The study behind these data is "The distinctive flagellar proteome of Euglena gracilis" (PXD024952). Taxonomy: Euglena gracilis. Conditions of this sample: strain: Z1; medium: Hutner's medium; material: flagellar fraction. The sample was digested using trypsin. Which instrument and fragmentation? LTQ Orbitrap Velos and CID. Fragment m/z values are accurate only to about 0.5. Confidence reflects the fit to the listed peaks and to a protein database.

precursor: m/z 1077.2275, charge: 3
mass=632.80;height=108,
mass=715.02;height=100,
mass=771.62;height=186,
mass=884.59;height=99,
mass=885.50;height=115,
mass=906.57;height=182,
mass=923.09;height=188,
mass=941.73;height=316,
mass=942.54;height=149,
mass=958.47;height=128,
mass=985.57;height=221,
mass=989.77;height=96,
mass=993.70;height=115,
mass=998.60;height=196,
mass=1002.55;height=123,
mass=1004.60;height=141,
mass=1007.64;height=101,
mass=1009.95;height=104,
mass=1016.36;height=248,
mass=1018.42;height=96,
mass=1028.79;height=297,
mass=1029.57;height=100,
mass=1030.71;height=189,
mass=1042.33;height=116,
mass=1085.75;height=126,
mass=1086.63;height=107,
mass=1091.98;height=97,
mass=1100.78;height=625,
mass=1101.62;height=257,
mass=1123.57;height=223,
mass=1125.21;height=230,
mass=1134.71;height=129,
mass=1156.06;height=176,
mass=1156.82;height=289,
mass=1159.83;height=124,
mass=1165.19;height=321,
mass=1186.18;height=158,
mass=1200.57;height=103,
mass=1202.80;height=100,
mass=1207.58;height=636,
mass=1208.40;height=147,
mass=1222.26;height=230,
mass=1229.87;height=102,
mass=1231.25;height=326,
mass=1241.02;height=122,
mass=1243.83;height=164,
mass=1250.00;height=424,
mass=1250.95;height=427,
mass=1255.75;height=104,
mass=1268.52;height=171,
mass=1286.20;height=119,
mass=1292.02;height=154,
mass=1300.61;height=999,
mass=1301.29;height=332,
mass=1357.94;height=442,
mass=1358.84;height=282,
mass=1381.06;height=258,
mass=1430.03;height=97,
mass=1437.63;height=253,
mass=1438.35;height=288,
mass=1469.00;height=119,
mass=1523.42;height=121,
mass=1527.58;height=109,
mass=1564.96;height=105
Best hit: LAD(+57.02)NC(+57.02)TGLQGFLAFHAVGGGTGSGLGALLLER [0.35]
Fragment assignments: [(771.62, "y7"), (941.73, "y9"), (1028.79, "y10"), (1085.75, "y11"), (1243.83, "y13"), (1357.94, "y15"), (906.57, "y19 2+"), (1100.78, "y23 2+"), (1250.00, "y26 2+"), (1300.61, "y27 2+"), (1437.63, "y29 2+"), (1523.42, "y30 2+"), (1030.71, "b9"), (885.50, "b8-NH3"), (884.59, "b8-H2O or y8"), (942.54, "y9 13C"), (1086.63, "y11 13C"), (1358.84, "y15 13C")]